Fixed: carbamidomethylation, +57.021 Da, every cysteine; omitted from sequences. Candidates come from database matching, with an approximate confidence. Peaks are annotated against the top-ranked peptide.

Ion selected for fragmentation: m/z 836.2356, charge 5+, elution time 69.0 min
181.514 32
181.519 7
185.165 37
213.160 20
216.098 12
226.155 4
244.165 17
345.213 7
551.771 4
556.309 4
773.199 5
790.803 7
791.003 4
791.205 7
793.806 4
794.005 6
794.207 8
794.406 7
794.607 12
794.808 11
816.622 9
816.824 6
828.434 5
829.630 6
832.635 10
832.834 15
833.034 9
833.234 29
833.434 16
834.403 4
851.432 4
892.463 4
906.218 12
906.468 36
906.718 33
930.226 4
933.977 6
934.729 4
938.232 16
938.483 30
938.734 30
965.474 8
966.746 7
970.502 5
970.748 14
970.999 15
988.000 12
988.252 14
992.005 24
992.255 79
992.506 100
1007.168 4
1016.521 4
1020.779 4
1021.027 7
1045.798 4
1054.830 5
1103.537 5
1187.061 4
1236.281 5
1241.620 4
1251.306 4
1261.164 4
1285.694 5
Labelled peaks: 185.17 = a2; 213.16 = b2; 226.16 = y2-H2O; 244.17 = y2; 345.21 = y3; 551.77 = y9(2+); 556.31 = b5; 793.81 = y36(5+); 794.01 = y36(5+) M+1; 794.21 = y36(5+) M+2; 794.41 = y36(5+) M+3; 832.64 = parent-H2O(5+); 832.83 = parent-NH3(5+); 833.03 = parent-NH3(5+) M+1; 833.23 = parent-NH3(5+) M+2; 833.43 = parent-NH3(5+) M+3; 834.40 = y7-NH3; 851.43 = y7; 933.98 = b19-NH3(2+); 965.47 = y8
Candidate: VLSQQGGSLLLCGNSGVGRRSLMLLLAYMHNMDFITPK - 60%
Observed mass: 4176.142 Da

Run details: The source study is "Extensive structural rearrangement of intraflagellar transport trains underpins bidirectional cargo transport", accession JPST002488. Species sampled: Chlamydomonas reinhardtii. Recorded for this sample: strain: CC-4422 (dhc1b-3, mt+); genotype: dhc1b-3 temperature-sensitive dynein-2 heavy chain mutant; material: cilia; treatment: 34 °C for 10 hours, in situ DSSO cross-linking; medium: Tris-acetate-phosphate (TAP); extract: DSSO cross-linked peptides, size exclusion chromatography fraction; fraction: SEC B2. The proteins were cleaved with trypsin. Data were collected on Orbitrap Eclipse.